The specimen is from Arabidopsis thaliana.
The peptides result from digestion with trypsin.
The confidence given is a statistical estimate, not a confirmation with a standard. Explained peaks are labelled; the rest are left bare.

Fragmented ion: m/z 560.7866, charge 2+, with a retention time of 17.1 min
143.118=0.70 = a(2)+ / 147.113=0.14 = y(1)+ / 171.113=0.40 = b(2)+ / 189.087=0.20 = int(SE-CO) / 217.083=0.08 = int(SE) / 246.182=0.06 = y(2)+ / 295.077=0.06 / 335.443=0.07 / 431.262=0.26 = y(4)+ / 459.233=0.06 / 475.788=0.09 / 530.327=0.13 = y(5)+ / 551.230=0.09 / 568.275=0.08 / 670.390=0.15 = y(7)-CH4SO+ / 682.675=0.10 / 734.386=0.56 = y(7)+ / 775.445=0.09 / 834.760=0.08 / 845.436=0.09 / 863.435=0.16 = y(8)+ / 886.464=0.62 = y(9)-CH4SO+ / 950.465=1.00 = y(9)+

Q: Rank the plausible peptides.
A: AVSEGM(ox)VGQVK
Estimated confidence: secure, 99%
Other possibilities: none

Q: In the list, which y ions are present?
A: y1, y2, y4, y5, y7, y8 and y9.

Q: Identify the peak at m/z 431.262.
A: Identity of m/z 431.262: y(4)+ - the last 4 residues (GQVK), charge 1+.

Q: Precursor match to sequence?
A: A theoretical m/z of 560.7870 puts the error at -0.7 ppm.

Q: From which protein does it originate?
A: RuvB-like helicase (AT9943_LOCUS23344, A0A7G2FL66), residues 37 to 47; it is shared, with other genes numbering 2.